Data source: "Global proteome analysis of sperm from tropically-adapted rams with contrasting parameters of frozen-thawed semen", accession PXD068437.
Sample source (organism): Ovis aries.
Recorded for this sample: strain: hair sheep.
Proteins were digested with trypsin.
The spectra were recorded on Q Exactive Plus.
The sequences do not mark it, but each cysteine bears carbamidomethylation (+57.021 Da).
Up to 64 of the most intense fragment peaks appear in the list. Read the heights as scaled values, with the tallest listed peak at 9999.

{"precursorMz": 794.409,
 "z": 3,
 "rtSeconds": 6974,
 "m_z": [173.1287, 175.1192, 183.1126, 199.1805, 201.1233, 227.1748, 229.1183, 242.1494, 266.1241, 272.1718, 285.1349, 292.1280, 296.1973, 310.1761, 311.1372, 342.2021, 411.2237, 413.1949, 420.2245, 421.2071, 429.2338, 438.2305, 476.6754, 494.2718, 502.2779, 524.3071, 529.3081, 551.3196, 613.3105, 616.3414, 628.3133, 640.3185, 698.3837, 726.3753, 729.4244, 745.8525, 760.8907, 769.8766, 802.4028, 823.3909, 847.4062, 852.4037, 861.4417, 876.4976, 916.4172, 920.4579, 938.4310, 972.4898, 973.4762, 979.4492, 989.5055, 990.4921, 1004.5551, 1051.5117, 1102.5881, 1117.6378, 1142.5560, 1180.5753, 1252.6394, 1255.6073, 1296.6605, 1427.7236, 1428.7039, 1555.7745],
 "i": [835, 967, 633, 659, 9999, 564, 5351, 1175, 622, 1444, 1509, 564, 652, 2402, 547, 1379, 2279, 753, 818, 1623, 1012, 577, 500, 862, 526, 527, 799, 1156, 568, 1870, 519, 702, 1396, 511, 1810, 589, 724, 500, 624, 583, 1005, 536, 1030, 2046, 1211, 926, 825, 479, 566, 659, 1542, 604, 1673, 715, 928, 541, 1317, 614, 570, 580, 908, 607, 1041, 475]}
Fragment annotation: {"310.1761": "y2", "438.2305": "y3", "551.3196": "y4", "698.3837": "y5", "861.4417": "y6", "989.5055": "y7", "1102.5881": "y8", "1296.6605": "y10", "1427.7236": "y11", "1555.7745": "y12", "920.4579": "y14++", "229.1183": "b2", "342.2021": "b3", "429.2338": "b4", "1142.5560": "b10", "640.3185": "b11++", "760.8907": "b13++", "972.4898": "b16++", "420.2245": "y3-H2O", "421.2071": "y3-NH3", "769.8766": "y12-NH3++", "411.2237": "b4-H2O", "524.3071": "b5-H2O", "201.1233": "a2", "199.1805": "int LL-CO", "227.1748": "int LL", "242.1494": "int IQ", "266.1241": "int HQ", "285.1349": "int FH", "292.1280": "int QY", "311.1372": "int YF", "413.1949": "int FHQ"}
Leading candidate: DLLSIFHQMGHIQYFLQYK
Conf.: very high
Next best: none in contention
Mods: none
Cleavages seen: 15 of 18
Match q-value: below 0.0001
Neutral mass: 2380.205 Da
Order not shown by the fragments: D1-L2, F6-H7, Y18-K19